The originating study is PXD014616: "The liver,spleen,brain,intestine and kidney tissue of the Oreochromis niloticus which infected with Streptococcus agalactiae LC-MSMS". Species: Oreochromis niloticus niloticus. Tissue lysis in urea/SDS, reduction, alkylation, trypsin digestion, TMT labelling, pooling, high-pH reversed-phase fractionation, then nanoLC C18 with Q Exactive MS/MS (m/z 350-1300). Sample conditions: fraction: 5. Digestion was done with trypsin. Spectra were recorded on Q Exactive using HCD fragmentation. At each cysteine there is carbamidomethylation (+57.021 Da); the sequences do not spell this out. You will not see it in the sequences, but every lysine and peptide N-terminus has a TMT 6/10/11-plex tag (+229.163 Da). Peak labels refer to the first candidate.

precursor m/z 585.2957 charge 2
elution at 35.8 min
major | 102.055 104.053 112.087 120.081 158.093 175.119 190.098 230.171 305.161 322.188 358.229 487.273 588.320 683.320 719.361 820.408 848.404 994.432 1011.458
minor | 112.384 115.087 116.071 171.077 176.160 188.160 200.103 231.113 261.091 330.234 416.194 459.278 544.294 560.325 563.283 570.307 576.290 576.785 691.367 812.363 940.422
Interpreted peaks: 175.12 y1; 322.19 y2; 683.32 y5; 812.36 y6; 358.23 b1; 487.27 b2; 588.32 b3; 719.36 b4; 848.40 b5; 158.09 y1-NH3; 305.16 y2-NH3; 570.31 b3-H2O; 330.23 a1; 459.28 a2; 560.33 a3; 691.37 a4; 820.41 a5; 576.29 prec-H2O^2; 576.79 prec-NH3^2; 261.09 int. ME; 102.06 imm(E); 104.05 imm(M); 112.09 imm(R-NH3); 120.08 imm(F); 230.17 whole tag
Peptide: QETMEFR (almost certain)
Mods: only the fixed ones
Monoisotopic mass: 1168.5749 Da
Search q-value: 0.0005
Protein match: Desmin b (DES, A0A669CID6)
Organism: Oreochromis niloticus
Residues the ladder does not order: none